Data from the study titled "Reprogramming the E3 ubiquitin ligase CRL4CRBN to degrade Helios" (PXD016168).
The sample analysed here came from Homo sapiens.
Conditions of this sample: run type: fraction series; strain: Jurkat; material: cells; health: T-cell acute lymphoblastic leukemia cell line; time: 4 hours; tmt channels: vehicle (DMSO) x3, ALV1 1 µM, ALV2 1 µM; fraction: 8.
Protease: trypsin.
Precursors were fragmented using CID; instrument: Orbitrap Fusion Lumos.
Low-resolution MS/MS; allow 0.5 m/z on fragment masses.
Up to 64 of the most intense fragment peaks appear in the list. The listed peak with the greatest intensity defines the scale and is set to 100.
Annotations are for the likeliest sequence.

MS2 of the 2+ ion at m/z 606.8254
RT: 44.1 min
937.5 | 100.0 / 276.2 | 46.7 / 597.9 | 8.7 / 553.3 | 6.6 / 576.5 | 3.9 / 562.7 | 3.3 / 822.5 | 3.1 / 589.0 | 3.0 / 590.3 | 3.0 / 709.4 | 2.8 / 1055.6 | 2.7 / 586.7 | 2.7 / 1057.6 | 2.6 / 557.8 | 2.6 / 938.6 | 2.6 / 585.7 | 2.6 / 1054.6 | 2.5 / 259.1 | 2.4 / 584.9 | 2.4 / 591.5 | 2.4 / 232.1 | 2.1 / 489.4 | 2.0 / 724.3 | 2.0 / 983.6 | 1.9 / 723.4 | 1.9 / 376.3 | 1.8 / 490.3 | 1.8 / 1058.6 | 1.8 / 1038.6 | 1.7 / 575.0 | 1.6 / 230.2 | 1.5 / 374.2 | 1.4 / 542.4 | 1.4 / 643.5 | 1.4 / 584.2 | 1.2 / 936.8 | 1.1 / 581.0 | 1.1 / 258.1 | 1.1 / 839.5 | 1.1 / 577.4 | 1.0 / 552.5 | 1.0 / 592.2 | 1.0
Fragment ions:
| m/z | ion |
|---|---|
| 276.2 | y2 |
| 597.9 | parent-H2O(2+) |
| 709.4 | b5 |
| 822.5 | b6 |
| 937.5 | b7 |
| 938.6 | b7 M+1 |
Top candidate: [TMT6plex]-GSTSFLDTR (99%)
Theoretical neutral mass: 1211.6349 Da | Matched intensity: 68% | Bond coverage: 3 of 8 | Species: Homo sapiens | Precursor neutral mass: 1211.636 Da | Order not shown by the fragments: G1-F5, T8-R9